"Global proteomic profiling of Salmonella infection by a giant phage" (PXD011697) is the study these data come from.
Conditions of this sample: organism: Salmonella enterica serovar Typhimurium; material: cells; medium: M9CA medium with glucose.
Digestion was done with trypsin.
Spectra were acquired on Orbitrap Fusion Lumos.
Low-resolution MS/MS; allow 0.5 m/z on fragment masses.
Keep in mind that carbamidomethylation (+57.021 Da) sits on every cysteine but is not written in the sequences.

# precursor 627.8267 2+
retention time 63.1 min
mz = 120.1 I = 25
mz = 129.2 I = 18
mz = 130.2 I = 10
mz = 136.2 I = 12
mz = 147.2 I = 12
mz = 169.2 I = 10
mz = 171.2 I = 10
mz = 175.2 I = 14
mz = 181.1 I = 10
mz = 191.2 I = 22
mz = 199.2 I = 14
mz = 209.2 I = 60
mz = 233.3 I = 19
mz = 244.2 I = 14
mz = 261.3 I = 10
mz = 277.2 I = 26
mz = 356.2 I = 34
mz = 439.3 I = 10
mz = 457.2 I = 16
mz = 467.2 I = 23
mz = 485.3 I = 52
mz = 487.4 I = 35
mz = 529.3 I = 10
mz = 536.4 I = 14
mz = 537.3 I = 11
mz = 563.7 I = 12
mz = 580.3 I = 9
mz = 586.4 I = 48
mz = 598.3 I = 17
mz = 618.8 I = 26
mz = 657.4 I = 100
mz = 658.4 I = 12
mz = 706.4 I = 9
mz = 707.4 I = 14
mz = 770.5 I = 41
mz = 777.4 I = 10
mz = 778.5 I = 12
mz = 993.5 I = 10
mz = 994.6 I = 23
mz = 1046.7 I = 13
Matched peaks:
y1: 147.2
y2: 244.2
y4: 487.4
y5: 586.4
y6: 657.4
y7: 770.5
y9: 1046.7
b2: 209.2
b3: 356.2
b4: 485.3
b5: 598.3
y1-H2O: 129.2
b2-H2O: 191.2
b4-H2O: 467.2
b5-H2O: 580.3
b9-H2O: 993.5
b9-NH3: 994.6
a2: 181.1
a4: 457.2
parent-H2O++: 618.8
imm(F): 120.1
y6 iso1: 658.4
Call: EGFELAVSRPK plus a sodium ion in place of a proton (+21.982 Da), site not determined (90%)
Observed mass: 1253.639 Da